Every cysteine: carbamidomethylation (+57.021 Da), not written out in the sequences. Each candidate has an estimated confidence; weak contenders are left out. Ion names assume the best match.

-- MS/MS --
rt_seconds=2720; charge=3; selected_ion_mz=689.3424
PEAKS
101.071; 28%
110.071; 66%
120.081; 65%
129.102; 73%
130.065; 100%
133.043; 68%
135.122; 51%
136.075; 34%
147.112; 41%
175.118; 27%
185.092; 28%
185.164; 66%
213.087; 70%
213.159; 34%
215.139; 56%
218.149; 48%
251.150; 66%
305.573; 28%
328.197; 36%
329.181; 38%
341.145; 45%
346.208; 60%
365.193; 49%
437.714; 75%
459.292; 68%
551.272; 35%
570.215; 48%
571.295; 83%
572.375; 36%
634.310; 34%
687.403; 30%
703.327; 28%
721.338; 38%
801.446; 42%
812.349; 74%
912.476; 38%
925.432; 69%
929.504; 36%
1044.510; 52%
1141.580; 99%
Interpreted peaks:
* 147.112 = y1 +K
* 218.149 = y2 +A
* 346.208 = y3 +Q
* 459.292 = y4 +I
* 572.375 = y5 +I
* 687.403 = y6 +D
* 801.446 = y7 +N
* 929.504 = y8 +Q
* 1141.580 = y10 +PD
* 571.295 = y10²⁺
* 251.150 = b2 +LH
* 365.193 = b3 +N
* 551.272 = b4 +W
* 812.349 = b6 +TC
* 925.432 = b7 +L
* 129.102 = y1-H2O
* 328.197 = y3-H2O
* 329.181 = y3-NH3
* 912.476 = y8-NH3
* 634.310 = b5-H2O
* 185.092 = int(PD-CO)
* 213.087 = int(PD)
* 341.145 = int(PDQ)
* 570.215 = int(PDQND)
* 101.071 = immonium Q
* 110.071 = immonium H
* 133.043 = immonium C(cam)
Suggested sequence: LHNWTCLPDQNDIIQAK [0.99]
Modifications: only the fixed ones
Molecular formula: C90H140N26O28S
Bond coverage: 13 of 16
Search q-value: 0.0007
Termini: one end was not made by the enzyme
Residues the ladder does not order: L1-H2, T5-C6, P8-D9

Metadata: Material from Mus musculus was analysed. Protease for the digest: trypsin. Fragmentation type: HCD.